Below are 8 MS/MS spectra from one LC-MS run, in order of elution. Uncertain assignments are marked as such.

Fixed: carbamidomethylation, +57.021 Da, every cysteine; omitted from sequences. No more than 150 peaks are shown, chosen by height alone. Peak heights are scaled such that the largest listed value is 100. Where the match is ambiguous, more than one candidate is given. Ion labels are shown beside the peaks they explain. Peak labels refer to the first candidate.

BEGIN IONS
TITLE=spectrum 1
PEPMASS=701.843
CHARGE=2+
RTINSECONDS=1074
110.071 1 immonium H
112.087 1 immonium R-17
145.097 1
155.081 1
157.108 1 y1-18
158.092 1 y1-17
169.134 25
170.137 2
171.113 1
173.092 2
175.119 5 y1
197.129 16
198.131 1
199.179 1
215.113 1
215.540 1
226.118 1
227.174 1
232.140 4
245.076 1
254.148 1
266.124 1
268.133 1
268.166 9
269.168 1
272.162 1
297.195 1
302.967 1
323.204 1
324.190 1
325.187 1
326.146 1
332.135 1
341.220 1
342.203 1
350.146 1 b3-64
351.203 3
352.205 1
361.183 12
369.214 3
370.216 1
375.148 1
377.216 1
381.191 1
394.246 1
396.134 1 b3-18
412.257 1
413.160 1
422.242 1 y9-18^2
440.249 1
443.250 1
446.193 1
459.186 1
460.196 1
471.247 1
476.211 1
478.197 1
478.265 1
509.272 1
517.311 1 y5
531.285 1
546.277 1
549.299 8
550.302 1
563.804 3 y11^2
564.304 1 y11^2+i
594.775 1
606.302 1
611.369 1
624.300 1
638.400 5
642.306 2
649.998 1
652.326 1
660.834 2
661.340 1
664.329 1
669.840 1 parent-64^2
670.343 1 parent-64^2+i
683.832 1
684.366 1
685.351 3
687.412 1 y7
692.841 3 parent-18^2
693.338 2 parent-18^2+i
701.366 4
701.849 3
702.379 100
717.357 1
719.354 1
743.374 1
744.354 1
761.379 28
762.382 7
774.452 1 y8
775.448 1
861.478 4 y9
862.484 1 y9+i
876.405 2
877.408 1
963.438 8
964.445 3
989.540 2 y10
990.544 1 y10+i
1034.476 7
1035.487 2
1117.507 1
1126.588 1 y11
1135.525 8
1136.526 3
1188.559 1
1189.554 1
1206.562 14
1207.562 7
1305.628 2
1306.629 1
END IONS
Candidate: EM(ox)HQSSGLTAAVR
Estimated confidence: 0.90
Runners-up: none
Protein's organism: Frankia alni | Measured neutral mass: 1401.671 Da | Order taken from the database: E1-M2, G7-L8, T9-V12

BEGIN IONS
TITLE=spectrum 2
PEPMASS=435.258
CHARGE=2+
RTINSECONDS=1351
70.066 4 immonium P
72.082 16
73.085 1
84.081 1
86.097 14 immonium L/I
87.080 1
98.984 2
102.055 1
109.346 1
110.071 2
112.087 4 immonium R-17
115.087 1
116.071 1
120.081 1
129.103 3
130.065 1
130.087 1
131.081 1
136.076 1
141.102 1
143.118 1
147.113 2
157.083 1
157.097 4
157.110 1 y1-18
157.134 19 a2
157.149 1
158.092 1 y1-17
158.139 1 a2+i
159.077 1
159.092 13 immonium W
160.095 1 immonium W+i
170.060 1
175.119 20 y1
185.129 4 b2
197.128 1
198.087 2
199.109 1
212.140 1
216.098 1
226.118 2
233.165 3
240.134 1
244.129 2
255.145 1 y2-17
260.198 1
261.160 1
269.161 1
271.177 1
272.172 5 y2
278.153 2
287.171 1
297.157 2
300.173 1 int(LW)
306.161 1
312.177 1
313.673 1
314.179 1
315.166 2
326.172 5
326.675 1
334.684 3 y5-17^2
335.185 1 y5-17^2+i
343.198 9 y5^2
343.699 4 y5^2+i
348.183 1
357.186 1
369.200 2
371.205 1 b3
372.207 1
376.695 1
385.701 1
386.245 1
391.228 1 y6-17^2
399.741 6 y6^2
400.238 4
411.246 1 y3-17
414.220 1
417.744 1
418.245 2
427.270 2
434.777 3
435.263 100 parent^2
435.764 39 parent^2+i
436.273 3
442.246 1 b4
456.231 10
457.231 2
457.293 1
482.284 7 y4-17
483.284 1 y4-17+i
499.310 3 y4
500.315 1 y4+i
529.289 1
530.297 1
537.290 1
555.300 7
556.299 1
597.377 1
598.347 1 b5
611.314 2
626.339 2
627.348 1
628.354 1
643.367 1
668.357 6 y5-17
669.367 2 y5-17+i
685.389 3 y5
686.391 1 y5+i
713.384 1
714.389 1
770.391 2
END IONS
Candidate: ALWARPR
Estimated confidence: 0.99
Runners-up: none
Protein's organism: Frankia alni | Measured neutral mass: 868.501 Da | Order taken from the database: none

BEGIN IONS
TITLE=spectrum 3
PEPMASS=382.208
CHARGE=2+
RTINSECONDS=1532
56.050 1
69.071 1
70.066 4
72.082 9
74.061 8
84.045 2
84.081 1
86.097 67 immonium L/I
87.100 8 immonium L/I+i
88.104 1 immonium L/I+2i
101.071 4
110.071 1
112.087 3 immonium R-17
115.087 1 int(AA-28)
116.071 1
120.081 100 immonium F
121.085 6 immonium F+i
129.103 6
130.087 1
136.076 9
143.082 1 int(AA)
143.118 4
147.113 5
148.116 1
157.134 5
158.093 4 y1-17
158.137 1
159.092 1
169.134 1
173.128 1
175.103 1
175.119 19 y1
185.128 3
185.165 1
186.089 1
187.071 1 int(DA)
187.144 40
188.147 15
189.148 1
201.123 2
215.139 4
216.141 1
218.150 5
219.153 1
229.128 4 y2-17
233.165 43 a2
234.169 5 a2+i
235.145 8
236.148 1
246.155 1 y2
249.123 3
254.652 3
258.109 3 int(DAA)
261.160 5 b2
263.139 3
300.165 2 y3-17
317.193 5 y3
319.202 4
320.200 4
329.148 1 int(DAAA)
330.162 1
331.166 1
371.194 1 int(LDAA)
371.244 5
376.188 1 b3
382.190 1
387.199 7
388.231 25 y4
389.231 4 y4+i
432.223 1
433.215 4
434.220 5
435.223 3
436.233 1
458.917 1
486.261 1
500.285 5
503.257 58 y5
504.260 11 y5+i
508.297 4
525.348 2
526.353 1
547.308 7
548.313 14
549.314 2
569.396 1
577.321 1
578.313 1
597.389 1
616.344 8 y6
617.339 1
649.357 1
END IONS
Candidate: FLDAAAR
Estimated confidence: 0.99
Runners-up: none
Protein's organism: Frankia alni | Measured neutral mass: 762.401 Da | Order taken from the database: none

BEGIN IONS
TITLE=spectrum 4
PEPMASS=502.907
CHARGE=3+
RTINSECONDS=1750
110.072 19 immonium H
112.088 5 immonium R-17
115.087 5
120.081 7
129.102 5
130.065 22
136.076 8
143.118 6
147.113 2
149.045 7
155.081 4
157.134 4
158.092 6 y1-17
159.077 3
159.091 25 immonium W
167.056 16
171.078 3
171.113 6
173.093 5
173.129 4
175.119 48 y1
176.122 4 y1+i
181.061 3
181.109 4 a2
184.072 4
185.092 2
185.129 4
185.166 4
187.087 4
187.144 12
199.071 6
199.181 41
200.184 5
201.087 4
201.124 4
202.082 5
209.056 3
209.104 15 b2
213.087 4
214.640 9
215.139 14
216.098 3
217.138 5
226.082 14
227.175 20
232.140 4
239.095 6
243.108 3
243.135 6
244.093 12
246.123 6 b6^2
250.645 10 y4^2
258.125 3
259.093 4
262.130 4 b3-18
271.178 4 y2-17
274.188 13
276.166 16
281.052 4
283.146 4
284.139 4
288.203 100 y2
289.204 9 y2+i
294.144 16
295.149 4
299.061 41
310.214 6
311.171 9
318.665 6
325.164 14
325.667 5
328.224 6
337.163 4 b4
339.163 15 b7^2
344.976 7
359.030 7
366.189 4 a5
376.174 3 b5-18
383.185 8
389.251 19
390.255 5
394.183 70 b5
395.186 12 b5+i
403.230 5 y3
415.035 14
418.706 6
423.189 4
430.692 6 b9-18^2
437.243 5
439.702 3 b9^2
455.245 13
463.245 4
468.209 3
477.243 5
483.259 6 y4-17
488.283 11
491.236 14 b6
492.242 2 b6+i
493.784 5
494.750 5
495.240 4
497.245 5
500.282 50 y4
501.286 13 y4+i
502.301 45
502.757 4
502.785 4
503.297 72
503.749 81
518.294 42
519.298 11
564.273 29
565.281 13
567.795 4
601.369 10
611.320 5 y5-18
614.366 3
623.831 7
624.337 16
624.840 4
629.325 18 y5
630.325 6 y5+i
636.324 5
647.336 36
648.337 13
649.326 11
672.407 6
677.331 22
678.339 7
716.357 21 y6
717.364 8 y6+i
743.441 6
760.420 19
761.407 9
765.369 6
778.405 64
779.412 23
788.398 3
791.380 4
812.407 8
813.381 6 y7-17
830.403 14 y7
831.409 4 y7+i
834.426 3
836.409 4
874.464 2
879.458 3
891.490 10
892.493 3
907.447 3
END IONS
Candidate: HAAGGPWNSEPDIR
Estimated confidence: 0.99
Runners-up: none
Protein's organism: Frankia alni | Measured neutral mass: 1505.699 Da | Order taken from the database: H1-A2, A3-G4

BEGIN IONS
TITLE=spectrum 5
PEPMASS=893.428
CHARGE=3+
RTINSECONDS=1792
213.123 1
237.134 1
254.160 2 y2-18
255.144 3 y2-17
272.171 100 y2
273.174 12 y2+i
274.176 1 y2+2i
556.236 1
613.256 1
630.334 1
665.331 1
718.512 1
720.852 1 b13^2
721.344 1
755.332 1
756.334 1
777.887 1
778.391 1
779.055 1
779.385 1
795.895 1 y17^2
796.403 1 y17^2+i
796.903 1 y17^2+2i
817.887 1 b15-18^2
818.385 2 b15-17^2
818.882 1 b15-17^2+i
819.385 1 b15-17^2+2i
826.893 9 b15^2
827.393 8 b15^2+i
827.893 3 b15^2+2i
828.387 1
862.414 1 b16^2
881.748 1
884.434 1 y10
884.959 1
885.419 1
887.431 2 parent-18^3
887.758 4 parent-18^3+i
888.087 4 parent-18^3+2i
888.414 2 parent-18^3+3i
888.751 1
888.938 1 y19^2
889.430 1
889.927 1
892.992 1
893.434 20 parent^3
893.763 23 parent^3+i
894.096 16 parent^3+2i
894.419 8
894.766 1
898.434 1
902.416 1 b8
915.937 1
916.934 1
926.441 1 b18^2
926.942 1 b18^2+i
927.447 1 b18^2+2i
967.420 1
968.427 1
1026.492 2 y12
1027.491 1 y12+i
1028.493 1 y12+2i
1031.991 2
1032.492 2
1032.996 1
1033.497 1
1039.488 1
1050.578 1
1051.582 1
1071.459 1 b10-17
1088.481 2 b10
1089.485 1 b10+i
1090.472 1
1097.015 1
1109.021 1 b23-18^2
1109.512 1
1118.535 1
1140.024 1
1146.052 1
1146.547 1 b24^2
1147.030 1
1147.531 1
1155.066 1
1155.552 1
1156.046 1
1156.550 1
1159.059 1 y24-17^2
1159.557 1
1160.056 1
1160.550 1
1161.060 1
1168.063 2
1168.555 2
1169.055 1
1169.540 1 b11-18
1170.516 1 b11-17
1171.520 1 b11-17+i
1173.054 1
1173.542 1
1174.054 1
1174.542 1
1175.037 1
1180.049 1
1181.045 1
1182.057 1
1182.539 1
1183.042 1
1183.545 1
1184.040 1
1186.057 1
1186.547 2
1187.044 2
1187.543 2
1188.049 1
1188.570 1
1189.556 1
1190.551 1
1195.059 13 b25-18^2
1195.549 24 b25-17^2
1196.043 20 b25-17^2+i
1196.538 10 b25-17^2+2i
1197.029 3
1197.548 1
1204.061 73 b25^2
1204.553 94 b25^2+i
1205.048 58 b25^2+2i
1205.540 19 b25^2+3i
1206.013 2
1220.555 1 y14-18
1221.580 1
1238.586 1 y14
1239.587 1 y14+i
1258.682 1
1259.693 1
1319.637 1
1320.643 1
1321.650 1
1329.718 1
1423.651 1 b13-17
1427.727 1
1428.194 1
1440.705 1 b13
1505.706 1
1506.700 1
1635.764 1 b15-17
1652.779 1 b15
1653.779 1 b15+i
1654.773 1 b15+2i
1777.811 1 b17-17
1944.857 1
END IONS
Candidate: QSETGGWRGEVPRPDAAGPAGSAGDPR
Estimated confidence: 0.60
Runners-up: none
Measured neutral mass: 2677.262 Da

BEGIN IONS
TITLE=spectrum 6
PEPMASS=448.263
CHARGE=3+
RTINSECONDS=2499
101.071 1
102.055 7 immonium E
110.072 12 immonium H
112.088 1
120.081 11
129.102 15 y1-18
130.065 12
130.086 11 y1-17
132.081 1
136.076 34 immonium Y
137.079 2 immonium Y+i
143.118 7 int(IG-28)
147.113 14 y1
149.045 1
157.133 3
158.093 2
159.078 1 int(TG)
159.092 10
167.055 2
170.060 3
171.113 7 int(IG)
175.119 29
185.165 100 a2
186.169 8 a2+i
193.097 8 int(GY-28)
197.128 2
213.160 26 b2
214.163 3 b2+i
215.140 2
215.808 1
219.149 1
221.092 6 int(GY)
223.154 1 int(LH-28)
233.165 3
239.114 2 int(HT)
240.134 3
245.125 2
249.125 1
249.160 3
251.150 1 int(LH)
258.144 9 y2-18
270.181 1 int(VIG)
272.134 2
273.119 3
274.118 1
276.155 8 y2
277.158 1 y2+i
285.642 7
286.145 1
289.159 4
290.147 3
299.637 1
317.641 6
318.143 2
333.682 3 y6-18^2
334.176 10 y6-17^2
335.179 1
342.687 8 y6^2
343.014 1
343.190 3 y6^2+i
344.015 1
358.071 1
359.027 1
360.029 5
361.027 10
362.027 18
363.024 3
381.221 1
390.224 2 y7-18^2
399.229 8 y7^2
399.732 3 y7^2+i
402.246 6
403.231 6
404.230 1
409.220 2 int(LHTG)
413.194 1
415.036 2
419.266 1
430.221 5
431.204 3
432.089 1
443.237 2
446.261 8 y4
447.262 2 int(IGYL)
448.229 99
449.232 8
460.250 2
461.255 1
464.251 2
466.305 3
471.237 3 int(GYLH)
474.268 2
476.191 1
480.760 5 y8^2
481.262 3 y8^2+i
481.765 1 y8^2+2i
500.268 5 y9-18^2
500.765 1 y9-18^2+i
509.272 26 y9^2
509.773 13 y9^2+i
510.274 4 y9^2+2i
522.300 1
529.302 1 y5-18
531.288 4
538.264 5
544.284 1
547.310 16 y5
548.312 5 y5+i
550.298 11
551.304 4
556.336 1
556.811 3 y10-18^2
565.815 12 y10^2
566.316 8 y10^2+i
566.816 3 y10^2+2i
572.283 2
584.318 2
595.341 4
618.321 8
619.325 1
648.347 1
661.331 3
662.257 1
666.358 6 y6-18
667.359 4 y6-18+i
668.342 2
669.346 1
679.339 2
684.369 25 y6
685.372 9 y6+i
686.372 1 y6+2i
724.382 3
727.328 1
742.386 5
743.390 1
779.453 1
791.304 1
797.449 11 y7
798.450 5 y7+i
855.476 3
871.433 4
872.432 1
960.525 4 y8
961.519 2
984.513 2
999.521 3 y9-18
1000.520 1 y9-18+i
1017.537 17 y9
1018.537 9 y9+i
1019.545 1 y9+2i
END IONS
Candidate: LVIGYLHTGIEK
Estimated confidence: 0.99
Runners-up: none
Protein's organism: Frankia alni | Measured neutral mass: 1341.767 Da | Order taken from the database: L1-V2, G9-I10

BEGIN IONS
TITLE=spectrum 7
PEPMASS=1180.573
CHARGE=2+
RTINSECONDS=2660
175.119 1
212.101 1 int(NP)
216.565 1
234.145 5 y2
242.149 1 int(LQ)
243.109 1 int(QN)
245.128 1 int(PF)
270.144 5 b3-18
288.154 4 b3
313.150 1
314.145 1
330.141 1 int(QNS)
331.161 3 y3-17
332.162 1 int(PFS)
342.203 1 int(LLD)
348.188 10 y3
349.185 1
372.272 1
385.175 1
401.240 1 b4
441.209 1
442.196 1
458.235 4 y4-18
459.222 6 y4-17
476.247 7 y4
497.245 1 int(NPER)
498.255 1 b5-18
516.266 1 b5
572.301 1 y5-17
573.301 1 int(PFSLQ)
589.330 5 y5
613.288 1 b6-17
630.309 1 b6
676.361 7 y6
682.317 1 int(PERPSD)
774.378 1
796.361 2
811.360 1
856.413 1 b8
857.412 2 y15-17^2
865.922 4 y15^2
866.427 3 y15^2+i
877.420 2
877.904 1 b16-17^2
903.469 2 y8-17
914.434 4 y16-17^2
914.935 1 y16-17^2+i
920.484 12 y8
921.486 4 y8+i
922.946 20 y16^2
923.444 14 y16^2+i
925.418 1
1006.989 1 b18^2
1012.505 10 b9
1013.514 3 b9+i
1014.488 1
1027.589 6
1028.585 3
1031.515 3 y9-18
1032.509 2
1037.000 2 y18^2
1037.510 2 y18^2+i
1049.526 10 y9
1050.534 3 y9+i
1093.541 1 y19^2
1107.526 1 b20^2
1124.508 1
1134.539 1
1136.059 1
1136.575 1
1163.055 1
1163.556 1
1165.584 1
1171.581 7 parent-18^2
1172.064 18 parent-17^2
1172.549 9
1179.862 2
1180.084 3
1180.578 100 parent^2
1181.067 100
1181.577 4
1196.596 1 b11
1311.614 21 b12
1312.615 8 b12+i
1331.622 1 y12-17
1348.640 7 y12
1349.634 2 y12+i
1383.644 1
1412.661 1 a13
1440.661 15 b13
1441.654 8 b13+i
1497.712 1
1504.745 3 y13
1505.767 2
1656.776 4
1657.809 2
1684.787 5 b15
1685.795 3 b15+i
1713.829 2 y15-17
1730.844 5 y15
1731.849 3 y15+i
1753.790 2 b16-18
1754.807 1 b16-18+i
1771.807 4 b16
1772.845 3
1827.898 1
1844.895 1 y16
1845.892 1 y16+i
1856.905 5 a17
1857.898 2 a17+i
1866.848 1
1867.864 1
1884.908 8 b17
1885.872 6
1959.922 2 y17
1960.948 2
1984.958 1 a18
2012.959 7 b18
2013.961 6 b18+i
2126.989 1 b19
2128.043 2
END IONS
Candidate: SSLLDNPERPSDEPFSLQNSK
Estimated confidence: 0.99
Runners-up: none
Protein's organism: Frankia alni | Measured neutral mass: 2359.131 Da | Order taken from the database: P7-E8, P10-S11, P14-F15

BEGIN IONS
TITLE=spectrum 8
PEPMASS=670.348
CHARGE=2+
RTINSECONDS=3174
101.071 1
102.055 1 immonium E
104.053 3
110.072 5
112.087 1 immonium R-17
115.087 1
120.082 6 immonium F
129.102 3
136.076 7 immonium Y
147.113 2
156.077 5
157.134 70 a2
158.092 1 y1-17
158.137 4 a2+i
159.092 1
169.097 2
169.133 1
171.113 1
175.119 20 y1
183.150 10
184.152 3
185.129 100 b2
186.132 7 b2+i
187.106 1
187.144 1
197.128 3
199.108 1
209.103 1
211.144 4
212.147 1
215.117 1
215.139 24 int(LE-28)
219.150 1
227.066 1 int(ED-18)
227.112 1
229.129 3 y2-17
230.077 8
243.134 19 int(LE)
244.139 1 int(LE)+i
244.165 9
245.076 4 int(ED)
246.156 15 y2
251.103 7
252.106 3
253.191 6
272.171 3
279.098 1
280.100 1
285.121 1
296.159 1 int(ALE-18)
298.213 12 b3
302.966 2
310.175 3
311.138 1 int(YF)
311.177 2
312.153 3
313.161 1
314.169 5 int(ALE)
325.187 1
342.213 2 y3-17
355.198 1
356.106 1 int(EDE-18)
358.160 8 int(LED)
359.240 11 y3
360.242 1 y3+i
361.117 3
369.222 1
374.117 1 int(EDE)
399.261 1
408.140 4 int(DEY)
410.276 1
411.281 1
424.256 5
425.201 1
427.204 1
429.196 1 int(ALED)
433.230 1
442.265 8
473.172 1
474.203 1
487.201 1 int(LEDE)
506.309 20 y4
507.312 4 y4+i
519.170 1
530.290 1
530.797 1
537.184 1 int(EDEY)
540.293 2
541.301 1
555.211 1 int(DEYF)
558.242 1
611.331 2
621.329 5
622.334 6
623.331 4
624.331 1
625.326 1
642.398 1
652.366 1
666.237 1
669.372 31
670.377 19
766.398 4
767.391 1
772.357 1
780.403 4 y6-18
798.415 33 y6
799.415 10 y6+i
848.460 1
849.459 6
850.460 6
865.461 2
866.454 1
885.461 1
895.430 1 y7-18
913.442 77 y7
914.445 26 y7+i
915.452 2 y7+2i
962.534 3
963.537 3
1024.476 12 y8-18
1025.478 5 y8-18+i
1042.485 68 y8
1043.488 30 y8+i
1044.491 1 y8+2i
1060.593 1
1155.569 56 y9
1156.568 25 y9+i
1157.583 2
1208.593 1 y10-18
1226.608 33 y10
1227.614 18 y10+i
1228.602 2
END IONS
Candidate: IALEDEYFIAR
Estimated confidence: 0.99
Runners-up: none
Protein's organism: Frankia alni | Measured neutral mass: 1338.681 Da | Order taken from the database: E6-Y7

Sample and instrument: The sample under study is from Frankia alni ACN14a. Recorded for this sample: strain: ACN14a. Proteolytic enzyme: trypsin. MS/MS acquired on Q Exactive.